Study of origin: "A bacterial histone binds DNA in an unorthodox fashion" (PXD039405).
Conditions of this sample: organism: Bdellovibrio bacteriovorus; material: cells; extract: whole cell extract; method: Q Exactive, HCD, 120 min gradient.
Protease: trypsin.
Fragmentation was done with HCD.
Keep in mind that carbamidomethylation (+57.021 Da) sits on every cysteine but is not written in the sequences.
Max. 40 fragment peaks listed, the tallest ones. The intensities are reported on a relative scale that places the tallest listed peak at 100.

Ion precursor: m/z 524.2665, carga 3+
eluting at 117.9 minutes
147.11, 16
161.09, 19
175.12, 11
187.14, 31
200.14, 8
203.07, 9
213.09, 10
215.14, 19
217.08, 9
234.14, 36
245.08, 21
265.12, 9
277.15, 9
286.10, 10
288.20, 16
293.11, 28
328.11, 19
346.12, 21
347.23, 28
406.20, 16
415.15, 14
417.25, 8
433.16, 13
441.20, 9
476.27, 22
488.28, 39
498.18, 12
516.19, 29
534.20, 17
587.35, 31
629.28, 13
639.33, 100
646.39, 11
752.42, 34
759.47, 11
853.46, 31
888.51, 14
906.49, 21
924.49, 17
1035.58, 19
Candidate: TSDETIATIYELSK
Assignment confidence: almost certain
Runners-up: n/a
Monoisotopic mass: 1569.7774 Da; Mass error: +0.2 ppm; Matched intensity: 75%; Backbone bonds with an ion: 10 of 13; Species: Bdellovibrio bacteriovorus; Precursor neutral mass: 1569.778 Da
Assignments: 147.11: y1, 161.09: a2, 187.14: internal TI-CO, 203.07: internal SD, 215.14: internal TI, 217.08: internal DE-CO, 234.14: y2, 245.08: internal DE, 265.12: internal YE-CO, 277.15: internal IY, 286.10: b3-H2O, 293.11: internal YE, 328.11: internal DET-H2O, 346.12: internal DET, 347.23: y3, 406.20: internal IYE, 415.15: b4-H2O, 433.16: b4, 476.27: y4, 516.19: b5-H2O, 534.20: b5, 629.28: b6-H2O, 639.33: y5, 752.42: y6, 853.46: y7, 906.49: y8-H2O, 924.49: y8